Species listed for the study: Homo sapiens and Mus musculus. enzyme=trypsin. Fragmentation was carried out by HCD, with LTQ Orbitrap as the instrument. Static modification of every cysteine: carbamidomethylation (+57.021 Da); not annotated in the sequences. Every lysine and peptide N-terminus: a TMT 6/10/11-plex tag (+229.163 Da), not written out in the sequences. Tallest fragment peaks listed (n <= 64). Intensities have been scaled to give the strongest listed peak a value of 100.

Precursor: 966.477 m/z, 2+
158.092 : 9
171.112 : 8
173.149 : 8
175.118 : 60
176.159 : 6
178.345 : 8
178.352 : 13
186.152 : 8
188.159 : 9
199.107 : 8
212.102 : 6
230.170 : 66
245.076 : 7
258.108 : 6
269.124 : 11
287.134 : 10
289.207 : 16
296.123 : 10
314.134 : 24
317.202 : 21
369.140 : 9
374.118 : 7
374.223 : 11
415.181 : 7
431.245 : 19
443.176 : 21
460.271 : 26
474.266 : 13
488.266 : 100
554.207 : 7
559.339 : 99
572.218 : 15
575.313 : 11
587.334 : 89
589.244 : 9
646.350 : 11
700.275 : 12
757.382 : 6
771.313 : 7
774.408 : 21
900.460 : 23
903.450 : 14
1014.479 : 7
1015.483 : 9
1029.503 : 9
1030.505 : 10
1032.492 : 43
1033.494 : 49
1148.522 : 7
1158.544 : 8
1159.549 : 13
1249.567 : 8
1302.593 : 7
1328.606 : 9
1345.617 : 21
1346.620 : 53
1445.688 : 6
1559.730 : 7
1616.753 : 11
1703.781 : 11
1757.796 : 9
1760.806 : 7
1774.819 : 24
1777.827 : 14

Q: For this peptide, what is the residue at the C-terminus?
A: Residue: arginine (R).

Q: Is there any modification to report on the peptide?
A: No reportable modification.

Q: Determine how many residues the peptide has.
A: 17 residues in total.

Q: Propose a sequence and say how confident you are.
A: SGGGVPTDEEQATGLER (0.99)

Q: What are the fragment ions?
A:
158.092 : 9 y(1)-NH3
171.112 : 8 GL internal
173.149 : 8 unassigned
175.118 : 60 y(1)
176.159 : 6 unassigned
178.345 : 8 unassigned
178.352 : 13 unassigned
186.152 : 8 unassigned
188.159 : 9 unassigned
199.107 : 8 PT internal
212.102 : 6 unassigned
230.170 : 66 whole tag
245.076 : 7 DE internal
258.108 : 6 EQ internal
269.124 : 11 unassigned
287.134 : 10 y(2)-NH3
289.207 : 16 a(1)
296.123 : 10 PTD-H2O internal
314.134 : 24 PTD internal
317.202 : 21 b(1)
369.140 : 9 unassigned
374.118 : 7 DEE internal
374.223 : 11 b(2)
415.181 : 7 unassigned
431.245 : 19 b(3)
443.176 : 21 PTDE internal
460.271 : 26 a(4)
474.266 : 13 y(4)
488.266 : 100 b(4)
554.207 : 7 unassigned
559.339 : 99 a(5)
572.218 : 15 PTDEE internal
575.313 : 11 y(5)
587.334 : 89 b(5)
589.244 : 9 unassigned
646.350 : 11 y(6)
700.275 : 12 PTDEEQ internal
757.382 : 6 y(7)-NH3
771.313 : 7 unassigned
774.408 : 21 y(7)
900.460 : 23 b(8)
903.450 : 14 y(8)
1014.479 : 7 y(9)-H2O
1015.483 : 9 y(9)-H2O 13C
1029.503 : 9 b(9)
1030.505 : 10 b(9) 13C
1032.492 : 43 y(9)
1033.494 : 49 y(9) 13C
1148.522 : 7 unassigned
1158.544 : 8 b(10)
1159.549 : 13 unassigned
1249.567 : 8 unassigned
1302.593 : 7 unassigned
1328.606 : 9 unassigned
1345.617 : 21 y(12)
1346.620 : 53 unassigned
1445.688 : 6 unassigned
1559.730 : 7 unassigned
1616.753 : 11 unassigned
1703.781 : 11 unassigned
1757.796 : 9 unassigned
1760.806 : 7 unassigned
1774.819 : 24 unassigned
1777.827 : 14 unassigned

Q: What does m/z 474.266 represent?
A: For m/z 474.266, the assignment is y(4): the last 4 residues (GLER), charge 1+.

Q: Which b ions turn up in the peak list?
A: b1, b2, b3, b4, b5, b8, b9 and b10.